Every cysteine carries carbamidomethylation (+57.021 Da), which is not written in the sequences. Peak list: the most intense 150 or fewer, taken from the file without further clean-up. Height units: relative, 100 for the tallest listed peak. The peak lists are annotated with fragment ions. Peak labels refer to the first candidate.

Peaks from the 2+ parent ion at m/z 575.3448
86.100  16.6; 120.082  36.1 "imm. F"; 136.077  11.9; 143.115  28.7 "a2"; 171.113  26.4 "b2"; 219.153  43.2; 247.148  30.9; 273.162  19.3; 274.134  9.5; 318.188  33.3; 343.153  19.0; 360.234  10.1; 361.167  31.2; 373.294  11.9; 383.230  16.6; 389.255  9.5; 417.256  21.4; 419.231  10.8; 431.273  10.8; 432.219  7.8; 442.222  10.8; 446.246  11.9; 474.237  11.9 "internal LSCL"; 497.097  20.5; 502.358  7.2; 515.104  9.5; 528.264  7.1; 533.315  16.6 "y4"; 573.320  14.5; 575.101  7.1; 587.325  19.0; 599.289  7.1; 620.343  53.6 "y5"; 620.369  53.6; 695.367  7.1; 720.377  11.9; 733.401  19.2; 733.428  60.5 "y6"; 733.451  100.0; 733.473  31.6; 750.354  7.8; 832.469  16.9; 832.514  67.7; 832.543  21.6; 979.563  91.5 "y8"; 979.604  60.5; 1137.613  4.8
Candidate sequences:
1. AVFVLSCLLK, 90%
Formula: C54H92N12O13S
Precursor mass error: +10.7 ppm
Share of listed intensity explained: 28%
Cleavages seen: 4 of 9
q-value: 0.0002
Source protein: Sec1 family domain-containing protein 2 (SCFD2, Q8WU76)
Protein's organism: Homo sapiens
Measured neutral mass: 1148.675 Da
Order not fixed by the main ion series: A1-V2, F3-V4, C7-K10

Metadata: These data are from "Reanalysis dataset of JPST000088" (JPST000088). Sample organism: Homo sapiens. Raw data were re-searched with three search engines and a combined score under target-decoy FDR control. Runs are repeated analyses of the same fibroblast line, with no experimental groups. The sample was digested using trypsin. Measured on TripleTOF 5600.